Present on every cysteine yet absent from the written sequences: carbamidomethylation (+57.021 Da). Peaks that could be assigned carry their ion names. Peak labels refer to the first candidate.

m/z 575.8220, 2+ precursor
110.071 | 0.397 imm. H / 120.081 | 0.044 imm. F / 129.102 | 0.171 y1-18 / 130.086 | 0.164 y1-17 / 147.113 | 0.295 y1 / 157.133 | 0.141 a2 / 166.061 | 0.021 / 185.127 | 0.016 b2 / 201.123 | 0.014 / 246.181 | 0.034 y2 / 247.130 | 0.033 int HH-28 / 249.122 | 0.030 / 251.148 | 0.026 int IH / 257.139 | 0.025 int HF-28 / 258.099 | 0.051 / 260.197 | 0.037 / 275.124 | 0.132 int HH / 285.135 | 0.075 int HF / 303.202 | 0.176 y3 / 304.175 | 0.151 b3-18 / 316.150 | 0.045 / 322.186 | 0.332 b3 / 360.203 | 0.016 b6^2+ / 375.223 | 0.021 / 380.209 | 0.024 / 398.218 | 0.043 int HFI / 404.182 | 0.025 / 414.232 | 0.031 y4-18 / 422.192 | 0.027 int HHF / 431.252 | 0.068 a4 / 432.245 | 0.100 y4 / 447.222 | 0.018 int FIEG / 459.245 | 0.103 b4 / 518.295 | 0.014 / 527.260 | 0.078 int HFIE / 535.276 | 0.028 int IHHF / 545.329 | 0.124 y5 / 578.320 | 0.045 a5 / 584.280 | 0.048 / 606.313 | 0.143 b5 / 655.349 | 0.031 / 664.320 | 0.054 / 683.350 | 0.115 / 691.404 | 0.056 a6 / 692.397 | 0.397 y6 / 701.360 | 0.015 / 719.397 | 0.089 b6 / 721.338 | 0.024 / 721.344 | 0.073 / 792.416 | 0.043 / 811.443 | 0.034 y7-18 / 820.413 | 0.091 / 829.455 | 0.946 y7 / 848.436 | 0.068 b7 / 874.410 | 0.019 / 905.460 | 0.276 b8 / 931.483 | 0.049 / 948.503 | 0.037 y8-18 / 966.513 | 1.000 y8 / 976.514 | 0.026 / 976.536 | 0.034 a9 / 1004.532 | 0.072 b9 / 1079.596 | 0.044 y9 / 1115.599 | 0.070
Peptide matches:
- AIHHFIEGVK [99%]
PTMs: none; Molecular formula: C54H83N15O13; Cleavages seen: 9 of 9; Residues whose order the peaks leave open: none

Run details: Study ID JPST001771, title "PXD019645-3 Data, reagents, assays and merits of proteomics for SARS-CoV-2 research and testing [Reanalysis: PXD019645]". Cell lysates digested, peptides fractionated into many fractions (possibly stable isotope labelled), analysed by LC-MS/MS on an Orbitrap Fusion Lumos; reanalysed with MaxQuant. The sample: material: cells. Enzyme used for proteolysis: trypsin. Spectra were acquired on Orbitrap Fusion Lumos.